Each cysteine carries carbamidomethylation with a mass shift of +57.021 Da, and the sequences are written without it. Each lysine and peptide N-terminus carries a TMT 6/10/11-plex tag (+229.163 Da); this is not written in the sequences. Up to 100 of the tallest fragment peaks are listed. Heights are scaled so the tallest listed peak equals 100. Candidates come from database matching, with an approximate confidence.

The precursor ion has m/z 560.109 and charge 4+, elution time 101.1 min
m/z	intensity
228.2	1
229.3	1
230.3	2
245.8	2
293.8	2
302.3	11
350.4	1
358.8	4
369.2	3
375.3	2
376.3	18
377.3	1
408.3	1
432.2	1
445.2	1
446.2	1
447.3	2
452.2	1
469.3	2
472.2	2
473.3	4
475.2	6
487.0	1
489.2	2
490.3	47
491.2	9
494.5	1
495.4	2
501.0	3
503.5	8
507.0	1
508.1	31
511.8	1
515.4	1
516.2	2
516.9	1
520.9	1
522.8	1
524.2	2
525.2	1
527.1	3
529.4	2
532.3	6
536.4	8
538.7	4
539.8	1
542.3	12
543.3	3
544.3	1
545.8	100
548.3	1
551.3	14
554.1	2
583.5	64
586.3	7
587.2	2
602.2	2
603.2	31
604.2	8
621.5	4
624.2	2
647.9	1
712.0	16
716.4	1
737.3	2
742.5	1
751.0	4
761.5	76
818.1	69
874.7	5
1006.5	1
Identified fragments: 376.3 y1 +K; 490.3 y2 +N; 603.2 y3 +L; 302.3 y3²⁺; 358.8 y4²⁺ +I; 751.0 y11²⁺; 737.3 b5; 712.0 b11²⁺; 761.5 b12²⁺ +V; 818.1 b13²⁺ +I; 874.7 b14²⁺ +L; 473.3 y2-NH3; 586.3 y3-NH3; 377.3 y1 iso1; 491.2 y2 iso1; 587.2 y3-NH3 iso1; 604.2 y3 iso1
Possible identities:
1. SPPILPPHLLQVILNK - 99%
Modified residues: only the fixed ones | Elemental formula: C101[13C]8H183N23[15N]2O24 | Share of listed intensity explained: 49% | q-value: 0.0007 | Precursor neutral mass: 2236.407 Da | Order not shown by the fragments: S1-L5, P6-Q11

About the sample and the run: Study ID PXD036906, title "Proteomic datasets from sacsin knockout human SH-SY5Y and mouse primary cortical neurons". Sampled organism(s): Mus musculus. Protein cleavage by trypsin. Fragmented by CID. The fragment scans are low resolution (about ±0.5 m/z).